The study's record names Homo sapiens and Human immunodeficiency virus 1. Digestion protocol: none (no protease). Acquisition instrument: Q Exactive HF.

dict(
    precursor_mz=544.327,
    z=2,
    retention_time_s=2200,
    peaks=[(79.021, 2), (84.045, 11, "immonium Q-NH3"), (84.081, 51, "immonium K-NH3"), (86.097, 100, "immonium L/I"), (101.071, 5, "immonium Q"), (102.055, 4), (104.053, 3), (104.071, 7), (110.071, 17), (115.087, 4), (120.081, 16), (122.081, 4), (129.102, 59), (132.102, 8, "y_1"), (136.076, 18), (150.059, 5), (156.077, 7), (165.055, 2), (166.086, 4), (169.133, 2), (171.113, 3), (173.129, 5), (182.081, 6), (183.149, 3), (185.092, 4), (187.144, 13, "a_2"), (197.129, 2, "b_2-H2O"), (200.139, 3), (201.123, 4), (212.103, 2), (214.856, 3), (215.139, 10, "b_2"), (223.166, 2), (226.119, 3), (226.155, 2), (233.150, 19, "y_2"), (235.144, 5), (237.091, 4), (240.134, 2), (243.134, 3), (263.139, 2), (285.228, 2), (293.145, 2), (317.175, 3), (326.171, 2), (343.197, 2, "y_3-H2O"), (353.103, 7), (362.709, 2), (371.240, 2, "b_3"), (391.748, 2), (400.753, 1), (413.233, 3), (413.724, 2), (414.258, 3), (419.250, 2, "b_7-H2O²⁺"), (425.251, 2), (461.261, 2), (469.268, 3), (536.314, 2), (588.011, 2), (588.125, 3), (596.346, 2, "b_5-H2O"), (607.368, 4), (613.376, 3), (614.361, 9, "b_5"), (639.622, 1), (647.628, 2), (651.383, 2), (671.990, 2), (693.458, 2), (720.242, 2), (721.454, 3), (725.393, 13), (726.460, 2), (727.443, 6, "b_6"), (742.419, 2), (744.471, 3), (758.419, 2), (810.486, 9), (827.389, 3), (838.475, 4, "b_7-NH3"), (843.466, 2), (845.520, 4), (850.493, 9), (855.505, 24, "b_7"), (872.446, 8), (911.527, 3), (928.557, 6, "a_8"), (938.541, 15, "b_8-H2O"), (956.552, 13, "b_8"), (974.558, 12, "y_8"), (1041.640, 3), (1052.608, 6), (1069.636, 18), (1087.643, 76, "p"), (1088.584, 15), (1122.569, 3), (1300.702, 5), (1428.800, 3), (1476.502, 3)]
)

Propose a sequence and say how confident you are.
1. ITRKDIQTL, very high

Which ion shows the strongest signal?
m/z 86.097 represents immonium L/I, namely the immonium ion of leucine or isoleucine.

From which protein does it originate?
Sentrin-specific protease 1 (SENP1, Q9P0U3, Homo sapiens), residues 452 to 460.